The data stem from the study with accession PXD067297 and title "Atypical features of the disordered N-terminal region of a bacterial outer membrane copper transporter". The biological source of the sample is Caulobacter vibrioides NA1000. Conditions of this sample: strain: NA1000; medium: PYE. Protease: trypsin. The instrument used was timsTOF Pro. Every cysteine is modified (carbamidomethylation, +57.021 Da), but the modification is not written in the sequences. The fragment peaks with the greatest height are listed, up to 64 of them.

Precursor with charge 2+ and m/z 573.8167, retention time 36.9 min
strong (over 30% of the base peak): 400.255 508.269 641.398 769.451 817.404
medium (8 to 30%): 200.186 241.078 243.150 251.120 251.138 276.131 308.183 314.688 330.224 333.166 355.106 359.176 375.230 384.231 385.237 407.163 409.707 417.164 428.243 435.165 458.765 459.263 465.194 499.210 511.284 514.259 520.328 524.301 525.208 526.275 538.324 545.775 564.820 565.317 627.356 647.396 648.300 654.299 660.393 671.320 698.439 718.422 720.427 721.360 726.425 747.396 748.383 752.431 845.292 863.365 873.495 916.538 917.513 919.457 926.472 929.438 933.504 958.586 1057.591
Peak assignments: 400.255 y4 | 641.398 y6 +LQ | 769.451 y7 +Q | 385.237 y7^2 | 916.538 y8 +F | 458.765 y8^2 | 747.396 b6 | 511.284 y5-NH3 | 752.431 y7-NH3 | 926.472 b8-NH3 | 564.820 precursor-H2O^2 | 565.317 precursor-NH3^2
Likeliest peptide: VMFQLQPVGK
Probability correct: 50%
Precursor neutral mass: 1145.619 Da